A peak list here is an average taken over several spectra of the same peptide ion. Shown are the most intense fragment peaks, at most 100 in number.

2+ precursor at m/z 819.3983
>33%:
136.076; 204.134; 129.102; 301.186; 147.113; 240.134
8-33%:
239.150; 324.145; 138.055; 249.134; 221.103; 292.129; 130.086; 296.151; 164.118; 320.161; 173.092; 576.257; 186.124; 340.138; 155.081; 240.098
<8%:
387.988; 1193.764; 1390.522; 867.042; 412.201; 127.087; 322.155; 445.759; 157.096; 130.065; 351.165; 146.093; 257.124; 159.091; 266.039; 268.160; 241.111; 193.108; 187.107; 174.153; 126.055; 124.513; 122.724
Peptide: VGYMHWYQQK[+15.9949]PGK
Conf.: good, 90%
Modifications: oxidation on K10; Molecular formula: C76H108N20O19S; Backbone bonds with an ion: 5 of 12; Stretches of unproven order: V1-G2, M4-K10
Explained peaks: 127.087 is internal PG-CO, 129.102 is a2, 130.086 is y1-NH3, 136.076 is imm(Y), 147.113 is y1, 155.081 is internal PG, 157.096 is b2, 159.091 is imm(W), 186.124 is y2-H2O, 187.107 is y2-NH3, 204.134 is y2, 257.124 is internal QQ, 292.129 is internal YQ, 296.151 is internal HW-CO, 301.186 is y3, 320.161 is b3, 324.145 is internal HW

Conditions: Which fragmentation method? HCD.